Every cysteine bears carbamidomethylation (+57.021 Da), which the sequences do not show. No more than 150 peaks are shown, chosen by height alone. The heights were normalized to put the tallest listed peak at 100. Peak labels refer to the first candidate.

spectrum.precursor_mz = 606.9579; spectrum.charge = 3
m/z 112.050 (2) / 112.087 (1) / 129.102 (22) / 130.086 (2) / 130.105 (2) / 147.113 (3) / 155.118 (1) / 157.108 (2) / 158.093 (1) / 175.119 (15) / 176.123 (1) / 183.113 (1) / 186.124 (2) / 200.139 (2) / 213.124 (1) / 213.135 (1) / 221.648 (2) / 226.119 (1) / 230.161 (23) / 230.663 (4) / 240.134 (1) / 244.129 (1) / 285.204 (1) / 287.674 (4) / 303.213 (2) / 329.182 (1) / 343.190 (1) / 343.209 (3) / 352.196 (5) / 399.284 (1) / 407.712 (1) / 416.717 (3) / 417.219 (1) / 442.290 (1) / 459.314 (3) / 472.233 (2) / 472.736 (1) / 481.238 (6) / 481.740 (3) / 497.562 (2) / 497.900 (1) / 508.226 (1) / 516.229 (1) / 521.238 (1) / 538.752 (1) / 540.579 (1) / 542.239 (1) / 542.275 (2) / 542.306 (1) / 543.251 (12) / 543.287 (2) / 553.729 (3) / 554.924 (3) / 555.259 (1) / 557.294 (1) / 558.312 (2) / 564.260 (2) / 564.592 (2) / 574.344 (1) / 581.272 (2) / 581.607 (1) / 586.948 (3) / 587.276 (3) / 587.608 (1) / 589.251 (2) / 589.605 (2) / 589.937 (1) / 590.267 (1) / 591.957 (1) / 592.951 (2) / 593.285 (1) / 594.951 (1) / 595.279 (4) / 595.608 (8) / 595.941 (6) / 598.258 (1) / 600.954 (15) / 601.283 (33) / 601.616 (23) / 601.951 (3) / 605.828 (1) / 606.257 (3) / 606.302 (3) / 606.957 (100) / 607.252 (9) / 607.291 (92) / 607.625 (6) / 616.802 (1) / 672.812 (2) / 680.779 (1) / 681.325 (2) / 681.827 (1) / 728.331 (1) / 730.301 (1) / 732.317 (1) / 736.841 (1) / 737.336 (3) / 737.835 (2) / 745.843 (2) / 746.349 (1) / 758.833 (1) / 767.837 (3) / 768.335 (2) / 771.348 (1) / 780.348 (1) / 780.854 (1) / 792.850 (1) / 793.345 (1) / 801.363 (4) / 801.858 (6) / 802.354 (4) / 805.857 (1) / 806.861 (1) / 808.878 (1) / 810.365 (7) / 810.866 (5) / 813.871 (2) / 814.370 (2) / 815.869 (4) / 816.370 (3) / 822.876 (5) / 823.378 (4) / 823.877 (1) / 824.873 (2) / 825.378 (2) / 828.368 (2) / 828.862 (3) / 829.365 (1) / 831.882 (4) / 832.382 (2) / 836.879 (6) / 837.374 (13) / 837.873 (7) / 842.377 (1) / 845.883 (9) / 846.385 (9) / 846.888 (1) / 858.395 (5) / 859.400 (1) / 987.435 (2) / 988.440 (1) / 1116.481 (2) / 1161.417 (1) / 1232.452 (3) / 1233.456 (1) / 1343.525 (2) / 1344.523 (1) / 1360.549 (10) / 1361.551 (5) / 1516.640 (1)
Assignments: 112.09 [Imm-R-NH3]; 157.11 [y1-H2O]; 158.09 [y1-NH3]; 175.12 [y1]; 176.12 [y1 13C]; 183.11 [b2-NH3]; 200.14 [b2]; 221.65 [y3-NH3 2+]; 230.16 [y3 2+]; 230.66 [y3 2+ 13C]; 244.13 [internal DK]; 285.20 [internal KR]; 287.67 [y4 2+]; 329.18 [b3]; 343.19 [y5-H2O 2+]; 352.20 [y5 2+]; 407.71 [y6-H2O 2+]; 416.72 [y6 2+]; 417.22 [y6 2+ 13C]; 442.29 [y3-NH3]; 459.31 [y3]; 472.23 [y7-H2O 2+]; 472.74 [y7-H2O 2+ 13C]; 481.24 [y7 2+]; 481.74 [y7 2+ 13C]; 497.56 [y11 3+]; 497.90 [y11 3+ 13C]; 538.75 [y8 2+]; 540.58 [y12 3+]; 564.26 [y13 3+]; 564.59 [y13 3+ 13C]; 574.34 [y4]; 600.95 [prec-H2O 3+]; 601.28 [prec-NH3 3+]; 601.62 [prec-NH3 3+ 13C]; 601.95 [prec-NH3 3+ 13C2]; 606.96 [prec 3+]; 607.29 [prec 3+ 13C]; 607.63 [prec 3+ 13C2]; 616.80 [y9 2+]; 672.81 [y10-NH3 2+]; 680.78 [b11 2+]; 681.33 [y10 2+]; 681.83 [y10 2+ 13C]; 736.84 [y11-H2O 2+]; 737.34 [y11-NH3 2+]; 737.84 [y11-NH3 2+ 13C]; 745.84 [y11 2+]; 746.35 [y11 2+ 13C]; 801.36 [y12-H2O 2+]; 801.86 [y12-NH3 2+]; 802.35 [y12-NH3 2+ 13C]; 810.37 [y12 2+]; 810.87 [y12 2+ 13C]; 813.87 [b13-H2O 2+]; 814.37 [b13-NH3 2+]; 822.88 [b13 2+]; 823.38 [b13 2+ 13C]; 823.88 [b13 2+ 13C2]; 836.88 [y13-H2O 2+]; 837.37 [y13-NH3 2+]; 837.87 [y13-NH3 2+ 13C]; 845.88 [y13 2+]; 846.39 [y13 2+ 13C]; 846.89 [y13 2+ 13C2]; 858.40 [b7]; 859.40 [b7 13C]; 987.44 [b8]; 988.44 [b8 13C]; 1116.48 [b9]; 1343.53 [b11-NH3]; 1344.52 [b11-NH3 13C]; 1360.55 [b11]; 1361.55 [b11 13C]
What it could be:
1) KAEEERDEEEDKRR, 99%
Modified residues: none; Precursor mass error: +0.8 ppm; Bonds covered: 12 of 13; From protein: Band 4.1-like protein 3 (EPB41L3, Q9Y2J2); Order taken from the database: K12-R13

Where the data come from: The biological material was derived from Homo sapiens. Sample details: clinical group: histologically normal; time: adult; material: frontal cortex; extract: basic reversed-phase peptide fractionation; method: basic reversed-phase fractionation, LTQ Orbitrap Elite; fraction: 01. Enzyme: trypsin. Fragmentation = HCD.